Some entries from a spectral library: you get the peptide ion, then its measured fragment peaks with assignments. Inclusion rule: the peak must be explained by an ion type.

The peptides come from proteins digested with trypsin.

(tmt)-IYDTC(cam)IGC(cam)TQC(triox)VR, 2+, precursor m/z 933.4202
- Mz=158.09 intensity=9 id=y1-NH3
- Mz=171.11 intensity=2 id=internal IG
- Mz=175.12 intensity=100 id=y1
- Mz=274.19 intensity=6 id=y2
- Mz=343.25 intensity=2 id=b1
- Mz=425.18 intensity=3 id=y3
- Mz=506.31 intensity=5 id=b2
- Mz=535.23 intensity=2 id=y4-H2O
- Mz=553.24 intensity=1 id=y4
- Mz=621.34 intensity=5 id=b3
- Mz=654.29 intensity=4 id=y5
- Mz=722.39 intensity=3 id=b4
- Mz=871.34 intensity=4 id=y7
- Mz=882.42 intensity=4 id=b5
- Mz=995.50 intensity=6 id=b6
- Mz=1144.46 intensity=1 id=y9
- Mz=1184.56 intensity=1 id=a8
- Mz=1212.54 intensity=1 id=b8
- Mz=1441.66 intensity=3 id=b10
- Mz=1523.59 intensity=1 id=y12
Estimated confidence: high

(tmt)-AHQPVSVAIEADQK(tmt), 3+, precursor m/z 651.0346
- Mz=110.07 intensity=25 id=Imm-H
- Mz=230.17 intensity=14 id=cleaved tag
- Mz=283.66 intensity=17 id=b3(2+)
- Mz=284.16 intensity=18 id=internal PVS
- Mz=314.17 intensity=16 id=internal AIE
- Mz=381.72 intensity=60 id=b5(2+)
- Mz=438.26 intensity=47 id=b2
- Mz=465.76 intensity=24 id=b7-H2O(2+)
- Mz=466.26 intensity=14 id=b7-NH3(2+)
- Mz=474.77 intensity=23 id=b7(2+)
- Mz=504.33 intensity=36 id=y2
- Mz=510.29 intensity=53 id=b8(2+)
- Mz=510.80 intensity=55 id=b8(2+)+i
- Mz=538.32 intensity=22 id=a3
- Mz=566.32 intensity=100 id=b3
- Mz=619.35 intensity=51 id=y3
- Mz=631.35 intensity=34 id=b10(2+)
- Mz=645.36 intensity=14 id=precursor-NH3(3+)
- Mz=690.40 intensity=89 id=y4
- Mz=819.44 intensity=52 id=y5
- Mz=914.51 intensity=18 id=y6-H2O
- Mz=932.51 intensity=16 id=y6
Estimated confidence: very high

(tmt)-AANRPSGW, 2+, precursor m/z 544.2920
- Mz=112.09 intensity=14 id=Imm-R-NH3
- Mz=159.09 intensity=47 id=Imm-W
- Mz=187.09 intensity=10 id=y1-H2O
- Mz=205.10 intensity=62 id=y1
- Mz=224.10 intensity=17 id=internal PSG-H2O
- Mz=230.17 intensity=100 id=cleaved tag
- Mz=242.11 intensity=14 id=internal PSG
- Mz=244.11 intensity=13 id=y2-H2O
- Mz=262.12 intensity=18 id=y2
- Mz=273.22 intensity=14 id=a1
- Mz=301.21 intensity=24 id=b1
- Mz=321.69 intensity=22 id=b4(2+)
- Mz=372.24 intensity=22 id=b2
- Mz=442.25 intensity=7 id=b7(2+)
- Mz=446.20 intensity=19 id=y4
- Mz=458.29 intensity=11 id=a3
- Mz=486.28 intensity=42 id=b3
- Mz=535.29 intensity=12 id=precursor-H2O(2+)
- Mz=535.78 intensity=11 id=precursor-NH3(2+)
- Mz=625.36 intensity=77 id=b4-NH3
- Mz=642.38 intensity=8 id=b4
- Mz=787.38 intensity=25 id=y7
- Mz=809.44 intensity=15 id=b6-NH3
- Mz=866.47 intensity=20 id=b7-NH3
Estimated confidence: very high

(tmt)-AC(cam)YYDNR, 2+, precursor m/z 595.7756
- Mz=112.09 intensity=8 id=Imm-R-NH3
- Mz=133.04 intensity=15 id=Imm-C(cam)
- Mz=136.07 intensity=100 id=Imm-Y
- Mz=157.11 intensity=5 id=y1-H2O
- Mz=158.09 intensity=25 id=y1-NH3
- Mz=175.12 intensity=70 id=y1
- Mz=230.17 intensity=37 id=cleaved tag
- Mz=272.13 intensity=11 id=y2-NH3
- Mz=273.21 intensity=7 id=a1
- Mz=289.16 intensity=43 id=y2
- Mz=301.21 intensity=7 id=b1
- Mz=433.24 intensity=4 id=a2
- Mz=461.24 intensity=12 id=b2
- Mz=550.22 intensity=3 id=y4-NH3
- Mz=567.25 intensity=4 id=y4
- Mz=586.77 intensity=4 id=precursor-H2O(2+)
- Mz=587.26 intensity=4 id=precursor-NH3(2+)
- Mz=624.30 intensity=22 id=b3
- Mz=730.31 intensity=7 id=y5
- Mz=759.36 intensity=5 id=a4
- Mz=787.36 intensity=11 id=b4
- Mz=890.34 intensity=8 id=y6
- Mz=902.39 intensity=50 id=b5
Estimated confidence: very high